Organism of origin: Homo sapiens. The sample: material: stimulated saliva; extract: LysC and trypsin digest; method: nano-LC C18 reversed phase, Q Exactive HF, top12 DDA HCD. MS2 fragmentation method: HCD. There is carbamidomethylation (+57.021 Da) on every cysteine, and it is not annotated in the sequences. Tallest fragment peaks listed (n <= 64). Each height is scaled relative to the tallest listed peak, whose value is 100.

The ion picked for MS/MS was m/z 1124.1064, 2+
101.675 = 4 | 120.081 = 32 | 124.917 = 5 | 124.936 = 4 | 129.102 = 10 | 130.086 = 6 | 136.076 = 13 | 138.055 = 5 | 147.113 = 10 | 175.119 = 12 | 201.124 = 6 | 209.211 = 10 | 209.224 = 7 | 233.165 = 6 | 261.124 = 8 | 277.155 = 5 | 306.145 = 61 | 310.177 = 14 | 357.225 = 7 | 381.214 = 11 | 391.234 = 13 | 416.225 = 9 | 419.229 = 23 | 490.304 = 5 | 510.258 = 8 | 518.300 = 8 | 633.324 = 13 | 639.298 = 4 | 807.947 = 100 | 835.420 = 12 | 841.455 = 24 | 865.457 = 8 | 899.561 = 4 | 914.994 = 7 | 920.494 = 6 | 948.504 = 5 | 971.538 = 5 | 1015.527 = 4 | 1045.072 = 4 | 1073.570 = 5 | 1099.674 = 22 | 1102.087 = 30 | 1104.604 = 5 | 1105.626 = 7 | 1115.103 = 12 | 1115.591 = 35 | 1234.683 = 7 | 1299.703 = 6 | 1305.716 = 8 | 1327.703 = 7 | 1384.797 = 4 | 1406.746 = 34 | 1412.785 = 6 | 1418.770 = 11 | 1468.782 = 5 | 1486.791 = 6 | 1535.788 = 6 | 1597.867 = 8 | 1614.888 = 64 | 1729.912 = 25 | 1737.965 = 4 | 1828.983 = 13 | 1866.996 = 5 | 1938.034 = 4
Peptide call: TGFIVDPVSNLRLPVEEAYK 0.99
Modified residues: none
Formula: C103H163N25O31
From protein: Desmoplakin (DSP, P15924)
Location: 2298-2317
Observed mass: 2246.198 Da
Stretches of unproven order: T1-G2, P7-V8, S9-L11, P14-V15
Labelled peaks: 120.081 imm(F), 129.102 y1-H2O, 130.086 y1-NH3, 136.076 imm(Y), 147.113 y1, 306.145 b3, 310.177 y2, 381.214 y3, 391.234 a4, 419.229 b4, 490.304 a5, 510.258 y4, 518.300 b5, 633.324 b6, 639.298 y5, 807.947 y14(2+), 835.420 y7, 865.457 y15(2+), 914.994 y16(2+), 948.504 y8, 971.538 y17(2+), 1045.072 y18(2+), 1104.604 y9, 1115.103 precursor-H2O(2+), 1115.591 precursor-NH3(2+), 1299.703 b12, 1384.797 a13, 1412.785 b13, 1418.770 y12, 1597.867 y14-NH3, 1614.888 y14, 1729.912 y15, 1737.965 b16, 1828.983 y16, 1866.996 b17, 1938.034 b18